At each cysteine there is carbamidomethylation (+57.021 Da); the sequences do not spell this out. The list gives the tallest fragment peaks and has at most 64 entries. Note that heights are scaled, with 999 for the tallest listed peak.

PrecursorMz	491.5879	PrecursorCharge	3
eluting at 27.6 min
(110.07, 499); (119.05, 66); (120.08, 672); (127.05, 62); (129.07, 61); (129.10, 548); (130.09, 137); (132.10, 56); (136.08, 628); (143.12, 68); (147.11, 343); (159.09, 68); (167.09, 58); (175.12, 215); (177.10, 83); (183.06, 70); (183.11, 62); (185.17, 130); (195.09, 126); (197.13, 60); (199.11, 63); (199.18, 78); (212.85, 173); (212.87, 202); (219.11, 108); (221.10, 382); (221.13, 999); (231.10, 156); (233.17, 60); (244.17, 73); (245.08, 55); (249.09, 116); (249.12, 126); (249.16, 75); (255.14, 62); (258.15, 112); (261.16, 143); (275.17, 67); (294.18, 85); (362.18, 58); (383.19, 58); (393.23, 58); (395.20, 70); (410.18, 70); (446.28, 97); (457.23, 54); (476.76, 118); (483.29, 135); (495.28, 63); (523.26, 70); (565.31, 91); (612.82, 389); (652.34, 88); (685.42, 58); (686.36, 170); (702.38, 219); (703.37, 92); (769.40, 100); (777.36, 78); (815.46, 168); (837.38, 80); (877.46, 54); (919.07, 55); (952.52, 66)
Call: TFGNTHLANELQK - 99%
PTMs: none; Molecular formula: C64H101N19O21; Monoisotopic mass: 1471.7419 Da; Precursor error: -0.0 ppm; Precursor neutral mass: 1471.742 Da; Order not fixed by the main ion series: G3-T5, A8-L11
Interpreted peaks:
- 221.13: a2
- 120.08: imm. F
- 129.10: y1-H2O
- 110.07: imm. H
- 612.82: y11++
- 147.11: y1
- 702.38: y6
- 686.36: y12++
- 815.46: y7
- 130.09: y1-NH3
- 249.12: b2
- 476.76: y8++
- 258.15: y2-NH3
- 410.18: internal GNTH
- 275.17: y2
- 952.52: y8

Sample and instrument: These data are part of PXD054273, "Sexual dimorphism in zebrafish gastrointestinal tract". Derived from Danio rerio. Recorded for this sample: material: gastrointestinal tract. Peptides were generated by digestion with trypsin. MS/MS on Q Exactive HF, fragmentation by HCD.